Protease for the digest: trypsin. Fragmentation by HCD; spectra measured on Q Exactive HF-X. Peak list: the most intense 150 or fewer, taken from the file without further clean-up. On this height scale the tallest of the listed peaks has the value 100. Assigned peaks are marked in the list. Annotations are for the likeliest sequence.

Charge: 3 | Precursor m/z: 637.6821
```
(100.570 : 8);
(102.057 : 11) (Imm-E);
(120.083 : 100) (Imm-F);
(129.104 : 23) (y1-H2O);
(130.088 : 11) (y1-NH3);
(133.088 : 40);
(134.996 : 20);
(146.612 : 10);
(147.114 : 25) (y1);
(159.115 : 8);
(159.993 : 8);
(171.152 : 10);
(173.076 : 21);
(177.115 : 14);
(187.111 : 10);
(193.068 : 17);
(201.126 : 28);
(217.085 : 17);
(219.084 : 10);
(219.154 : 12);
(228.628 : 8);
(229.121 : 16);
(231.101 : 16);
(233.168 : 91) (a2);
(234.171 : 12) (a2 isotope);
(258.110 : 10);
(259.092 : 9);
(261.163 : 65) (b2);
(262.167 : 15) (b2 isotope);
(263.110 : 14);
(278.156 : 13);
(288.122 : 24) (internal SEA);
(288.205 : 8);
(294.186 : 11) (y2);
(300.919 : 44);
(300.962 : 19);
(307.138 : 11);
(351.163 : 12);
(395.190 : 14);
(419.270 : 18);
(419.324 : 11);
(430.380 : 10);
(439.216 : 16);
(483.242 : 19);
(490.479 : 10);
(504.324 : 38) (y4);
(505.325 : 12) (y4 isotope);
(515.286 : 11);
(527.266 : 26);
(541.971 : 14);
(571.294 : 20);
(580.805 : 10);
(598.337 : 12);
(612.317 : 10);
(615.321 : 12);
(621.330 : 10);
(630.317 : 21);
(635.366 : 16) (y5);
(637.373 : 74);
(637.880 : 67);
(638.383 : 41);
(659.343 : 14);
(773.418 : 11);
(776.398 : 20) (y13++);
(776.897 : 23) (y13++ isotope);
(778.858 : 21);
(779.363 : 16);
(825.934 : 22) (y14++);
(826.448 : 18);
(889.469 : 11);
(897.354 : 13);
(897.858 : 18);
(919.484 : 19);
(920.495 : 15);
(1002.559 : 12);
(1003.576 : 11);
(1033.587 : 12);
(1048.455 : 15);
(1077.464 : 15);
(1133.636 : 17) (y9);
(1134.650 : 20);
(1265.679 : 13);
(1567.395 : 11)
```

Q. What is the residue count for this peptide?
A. Residue count: 16.

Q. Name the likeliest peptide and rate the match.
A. LFVSEAMTIFHMPLFK (fairly high, 90%)